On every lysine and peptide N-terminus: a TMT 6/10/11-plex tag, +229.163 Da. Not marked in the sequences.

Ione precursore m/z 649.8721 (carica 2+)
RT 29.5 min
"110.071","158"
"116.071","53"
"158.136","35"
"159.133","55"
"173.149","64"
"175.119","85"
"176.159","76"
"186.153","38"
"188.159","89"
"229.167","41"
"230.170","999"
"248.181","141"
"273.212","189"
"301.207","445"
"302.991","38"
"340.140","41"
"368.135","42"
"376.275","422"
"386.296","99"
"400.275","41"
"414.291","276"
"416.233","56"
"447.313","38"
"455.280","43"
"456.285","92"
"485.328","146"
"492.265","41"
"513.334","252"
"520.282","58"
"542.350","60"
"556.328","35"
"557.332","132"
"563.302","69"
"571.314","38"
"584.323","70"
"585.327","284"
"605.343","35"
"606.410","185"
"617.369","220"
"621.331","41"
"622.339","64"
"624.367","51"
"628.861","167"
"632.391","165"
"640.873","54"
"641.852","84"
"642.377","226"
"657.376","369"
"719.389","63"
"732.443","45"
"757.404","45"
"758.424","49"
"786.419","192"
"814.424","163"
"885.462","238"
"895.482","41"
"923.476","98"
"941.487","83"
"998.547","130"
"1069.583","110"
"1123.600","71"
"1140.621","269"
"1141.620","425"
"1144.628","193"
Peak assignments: 110.071 is immonium H | 230.170 is cleaved tag | 273.212 is a1 | 301.207 is b1 | 376.275 is y1 | 386.296 is a2 | 414.291 is b2 | 485.328 is b3 | 513.334 is y2 | 542.350 is b4 | 624.367 is y3-18 | 640.873 is p-18^2 | 642.377 is y3 | 657.376 is b5 | 757.404 is y4 | 758.424 is a6 | 786.419 is b6 | 814.424 is y5 | 885.462 is y6 | 895.482 is a7 | 923.476 is b7 | 998.547 is y7
Putative peptide: AIAGDEHK
Match confidence: 99%
Modified residues: only the fixed ones
Error: -7.7 ppm
Share of listed intensity explained: 54%
Backbone bonds with an ion: 7 of 7
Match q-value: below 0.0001
Neutral mass: 1297.730 Da

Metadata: Species of origin: Equus caballus. Sample conditions: strain: Warmblood; material: gluteus medius muscle; mixed groups: myofibrillar myopathy and control horses in one TMT10 set; extract: RIPA buffer protein extract, tryptic peptides. Enzyme used for proteolysis: trypsin. MS instrument: Q Exactive HF.